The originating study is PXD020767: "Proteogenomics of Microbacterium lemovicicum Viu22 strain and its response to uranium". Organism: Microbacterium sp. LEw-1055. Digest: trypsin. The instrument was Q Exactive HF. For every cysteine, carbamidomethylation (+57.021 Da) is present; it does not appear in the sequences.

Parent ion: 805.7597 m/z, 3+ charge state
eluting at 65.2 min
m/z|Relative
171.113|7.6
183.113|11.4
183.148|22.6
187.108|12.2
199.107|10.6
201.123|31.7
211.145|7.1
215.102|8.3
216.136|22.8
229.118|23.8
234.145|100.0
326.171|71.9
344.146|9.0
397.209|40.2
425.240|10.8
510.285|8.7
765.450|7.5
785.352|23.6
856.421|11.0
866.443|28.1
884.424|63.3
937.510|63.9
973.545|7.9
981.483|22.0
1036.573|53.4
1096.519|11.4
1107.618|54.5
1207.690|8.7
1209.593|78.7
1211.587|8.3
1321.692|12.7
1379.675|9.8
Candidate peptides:
* IDDNGNRVPIDVAVGDRVIYSK [likely]
* IDDNGNRVPLDVAVGDRVLYSK [unlikely]
I/L variants: identical fragment masses.
Peak labels under the best match: y2 +SK (234.15), y3 +Y (397.21), y3(2+) (199.11), y4 +I (510.29), y6 +RV (765.45), y8 +GD (937.51), y9 +V (1036.57), y10 +A (1107.62), y12 +DV (1321.69), b2 +ID (229.12), b3 +D (344.15), b7 (785.35), b8 +V (884.42), b9 +P (981.48), b11 +ID (1209.59), b13 +VA (1379.68), y2-H2O (216.14), a2 (201.12), a8 (856.42), int. VA (171.11), int. PI-CO (183.15), int. DV-CO (187.11), int. PI (211.15), int. DV (215.10), int. PID (326.17), int. VPID (425.24)